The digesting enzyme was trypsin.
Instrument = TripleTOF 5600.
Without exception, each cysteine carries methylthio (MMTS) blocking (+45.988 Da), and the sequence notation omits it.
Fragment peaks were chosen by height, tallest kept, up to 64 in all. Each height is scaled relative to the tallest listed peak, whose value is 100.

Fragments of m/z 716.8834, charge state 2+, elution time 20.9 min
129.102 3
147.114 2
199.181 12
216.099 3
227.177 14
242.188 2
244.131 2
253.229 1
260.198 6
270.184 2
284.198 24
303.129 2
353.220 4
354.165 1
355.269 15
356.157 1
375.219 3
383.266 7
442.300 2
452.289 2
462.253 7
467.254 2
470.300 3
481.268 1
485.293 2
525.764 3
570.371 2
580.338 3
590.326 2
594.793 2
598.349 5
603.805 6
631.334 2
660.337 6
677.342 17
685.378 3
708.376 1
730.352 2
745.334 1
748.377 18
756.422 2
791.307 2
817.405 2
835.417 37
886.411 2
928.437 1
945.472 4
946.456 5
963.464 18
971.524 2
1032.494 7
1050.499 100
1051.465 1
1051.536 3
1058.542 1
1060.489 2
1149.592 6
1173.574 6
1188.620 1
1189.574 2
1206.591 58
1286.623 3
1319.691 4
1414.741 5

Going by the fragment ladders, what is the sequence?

The precursor sits at m/z 716.8834 with charge 2+, so the neutral mass is 1431.752 Da.

y ions: C-terminus first, starting mass water plus a proton (19.018):
y1 147.114: +128.096 = K
y2 260.198: +113.084 = L/I
y3 375.219: +115.021 = D
y4 462.253: +87.034 = S
y5 590.326: +128.073 = Q
y6 677.342: +87.016 = S
y7 748.377: +71.035 = A
y8 835.417: +87.040 = S
y9 963.464: +128.047 = Q
y10 1050.499: +87.035 = S
y 1206.591: +156.092 = possibly R, or G + V
y 1319.691: +113.100 = L/I
Delta (MH+ - last y): 113.07 = L/I

b ions read from the N-terminal end; the starting point is a proton (1.007):
b2 227.177: +226.170 = maybe L/I + L/I
b3 284.198: +57.021 = G
b4 383.266: +99.068 = V
b5 470.300: +87.034 = S
b6 598.349: +128.049 = Q
b7 685.378: +87.029 = S
b8 756.422: +71.044 = A
b10 971.524: +215.102 = possibly N + T, or Q + S
b11 1058.542: +87.018 = S
b12 1173.574: +115.032 = D
MH+ minus water minus the last b ion: 241.17 = possibly K + L/I

Peptide: ILGVSQSASQSDIK | calculated mass: 1431.757 Da. The ladders do not distinguish L from I.

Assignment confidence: 99%
Peak identities:
129.102,y1-H2O
147.114,y1
199.181,a2
216.099,internal-SQ
227.177,b2
242.188,y2-H2O
244.131,internal-GVS
260.198,y2
270.184,internal-LGV
284.198,b3
303.129,internal-SQS
355.269,a4
375.219,y3
383.266,b4
442.300,a5
452.289,b5-H2O
462.253,y4
470.300,b5
525.764,y10 2+
580.338,b6-H2O
590.326,y5
594.793,y12-H2O 2+
598.349,b6
603.805,y12 2+
660.337,y13 2+
677.342,y6
685.378,b7
708.376,precursor-NH3 2+
730.352,y7-H2O
748.377,y7
756.422,b8
817.405,y8-H2O
835.417,y8
945.472,y9-H2O
946.456,y9-NH3
963.464,y9
971.524,b10
1032.494,y10-H2O
1050.499,y10
1058.542,b11
1149.592,y11
1173.574,b12
1188.620,y12-H2O
1189.574,y12-NH3
1206.591,y12
1286.623,b13
1319.691,y13